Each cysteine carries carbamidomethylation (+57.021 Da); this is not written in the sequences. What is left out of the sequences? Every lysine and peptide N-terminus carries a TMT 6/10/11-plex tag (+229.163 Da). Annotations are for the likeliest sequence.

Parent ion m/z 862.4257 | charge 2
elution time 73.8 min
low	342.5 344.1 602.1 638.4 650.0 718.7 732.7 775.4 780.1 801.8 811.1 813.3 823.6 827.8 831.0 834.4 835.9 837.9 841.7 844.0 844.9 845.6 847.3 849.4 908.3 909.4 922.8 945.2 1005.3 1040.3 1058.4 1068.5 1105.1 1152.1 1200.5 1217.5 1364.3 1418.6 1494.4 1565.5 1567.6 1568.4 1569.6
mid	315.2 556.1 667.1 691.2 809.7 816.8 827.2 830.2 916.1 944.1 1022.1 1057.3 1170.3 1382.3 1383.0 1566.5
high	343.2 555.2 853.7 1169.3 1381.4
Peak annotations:
mz,ion
315.2,a1
343.2,b1
555.2,b3
556.1,b3 isotope
650.0,y5-NH3
667.1,y5
691.2,y11 2+
780.1,y6
908.3,y7
909.4,y7 isotope
1005.3,y8-NH3
1040.3,b7-NH3
1057.3,b7
1058.4,b7 isotope
1169.3,y9
1170.3,y9 isotope
1200.5,b8-NH3
1217.5,b8
1364.3,y11-NH3
1381.4,y11
1382.3,y11 isotope
1418.6,b10
Potential peptides:
#1 LPDFNQICSNMR [0.99]
Molecular formula: C70[13C]4H119N20[15N]O22S2 | Matched intensity: 63% | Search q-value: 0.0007 | Protein: Mitochondrial-processing peptidase subunit beta (Pmpcb, Q9CXT8) | Taxon: Mus musculus | Order not shown by the fragments: P2-D3, F4-N5, S9-N10, M11-R12

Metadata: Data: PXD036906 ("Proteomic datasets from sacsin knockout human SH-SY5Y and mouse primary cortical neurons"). Biological source: Mus musculus. The peptides come from proteins digested with trypsin. These are CID spectra. Fragment masses are of low resolution, good to about 0.5 m/z.